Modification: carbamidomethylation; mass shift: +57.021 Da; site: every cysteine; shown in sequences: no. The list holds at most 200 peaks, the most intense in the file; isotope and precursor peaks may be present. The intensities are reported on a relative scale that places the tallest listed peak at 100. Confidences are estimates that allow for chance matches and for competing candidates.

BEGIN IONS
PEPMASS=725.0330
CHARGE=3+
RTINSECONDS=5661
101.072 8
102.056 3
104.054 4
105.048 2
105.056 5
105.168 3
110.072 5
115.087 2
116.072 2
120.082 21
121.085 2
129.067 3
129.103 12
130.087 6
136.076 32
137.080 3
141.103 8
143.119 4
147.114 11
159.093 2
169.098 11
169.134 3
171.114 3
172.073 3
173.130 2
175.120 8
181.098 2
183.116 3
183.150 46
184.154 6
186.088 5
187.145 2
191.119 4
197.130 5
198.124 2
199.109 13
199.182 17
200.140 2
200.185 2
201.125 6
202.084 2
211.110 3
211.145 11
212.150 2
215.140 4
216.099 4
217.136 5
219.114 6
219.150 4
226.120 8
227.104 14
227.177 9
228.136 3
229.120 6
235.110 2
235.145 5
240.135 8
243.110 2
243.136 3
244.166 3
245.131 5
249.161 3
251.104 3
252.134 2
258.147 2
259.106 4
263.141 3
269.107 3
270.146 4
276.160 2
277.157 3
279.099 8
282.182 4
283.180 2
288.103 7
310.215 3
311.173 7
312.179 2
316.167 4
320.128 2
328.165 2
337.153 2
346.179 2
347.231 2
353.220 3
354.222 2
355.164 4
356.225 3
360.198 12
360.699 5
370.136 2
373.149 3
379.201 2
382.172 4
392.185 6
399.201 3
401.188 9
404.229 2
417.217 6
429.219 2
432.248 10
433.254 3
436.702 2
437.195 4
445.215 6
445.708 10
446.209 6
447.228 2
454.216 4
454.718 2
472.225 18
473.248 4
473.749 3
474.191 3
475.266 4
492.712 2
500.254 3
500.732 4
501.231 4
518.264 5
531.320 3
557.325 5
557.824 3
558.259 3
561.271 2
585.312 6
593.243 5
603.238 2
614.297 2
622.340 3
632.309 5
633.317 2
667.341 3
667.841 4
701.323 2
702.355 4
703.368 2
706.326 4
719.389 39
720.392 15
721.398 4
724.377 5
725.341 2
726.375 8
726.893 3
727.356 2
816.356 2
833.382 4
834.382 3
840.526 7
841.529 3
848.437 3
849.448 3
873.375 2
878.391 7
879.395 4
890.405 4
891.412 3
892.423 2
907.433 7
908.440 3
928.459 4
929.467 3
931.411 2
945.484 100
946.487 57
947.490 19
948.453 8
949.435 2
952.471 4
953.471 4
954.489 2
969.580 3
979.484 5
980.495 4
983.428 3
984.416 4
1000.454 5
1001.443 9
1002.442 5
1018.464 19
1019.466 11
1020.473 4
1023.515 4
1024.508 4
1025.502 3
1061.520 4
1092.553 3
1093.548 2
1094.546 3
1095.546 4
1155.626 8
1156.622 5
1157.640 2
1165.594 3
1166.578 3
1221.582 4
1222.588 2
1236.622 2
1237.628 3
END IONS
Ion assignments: 175.120 y1, 404.229 y3, 475.266 y4, 622.340 y5, 719.389 y6, 360.198 y6^2, 848.437 y7, 945.484 y8, 473.248 y8^2, 1155.626 y10, 952.471 y17^2, 169.098 b2, 270.146 b3, 417.217 b4, 518.264 b5, 632.309 b6, 833.382 b8, 890.405 b9, 1018.464 b10, 702.355 y6-NH3, 928.459 y8-NH3, 252.134 b3-H2O, 399.201 b4-H2O, 500.254 b5-H2O, 614.297 b6-H2O, 701.323 b7-H2O, 816.356 b8-NH3, 873.375 b9-NH3, 1000.454 b10-H2O, 1001.443 b10-NH3, 141.103 a2, 259.106 SNG internal, 316.167 PFA internal, 328.165 PTF-H2O internal, 346.179 PTF internal, 373.149 NSNG internal, 445.215 EPFA internal, 447.228 PTFT internal, 561.271 PTFTN internal, 101.072 imm Q, 102.056 imm E, 120.082 imm F, 121.085 imm F isotope, 360.699 y6^2 isotope, 473.749 y8^2 isotope, 633.317 b6 isotope, 720.392 y6 isotope, 721.398 y6 2nd isotope, 834.382 b8 isotope, 849.448 y7 isotope, 891.412 b9 isotope, 892.423 b9 2nd isotope, 929.467 y8-NH3 isotope, 946.487 y8 isotope, 947.490 y8 2nd isotope, 1002.442 b10-NH3 isotope, 1019.466 b10 isotope, 1020.473 b10 2nd isotope, 1156.622 y10 isotope
Peptide: APTFTNSNGQPIPEPFATQR (99%)
Calculated monoisotopic mass: 2172.0600 Da | Precursor error: +7.9 ppm | Share of listed intensity explained: 42% | Bonds covered: 15 of 19 | Protein match: Peroxisomal catalase (CAT1, O13289) | Protein positions: 2-21 | Organism: Candida albicans | Observed mass: 2172.077 Da | Residues the ladder does not order: A1-P2, S7-N8, P11-I12, T18-Q19

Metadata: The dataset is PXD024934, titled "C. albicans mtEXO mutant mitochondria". The biological source of the sample is Candida albicans. Experimental condition: material: isolated mitochondria; extract: FASP trypsin digest. Proteolytic enzyme: trypsin. The fragmentation method was HCD, and the measurements were made on LTQ Orbitrap Elite.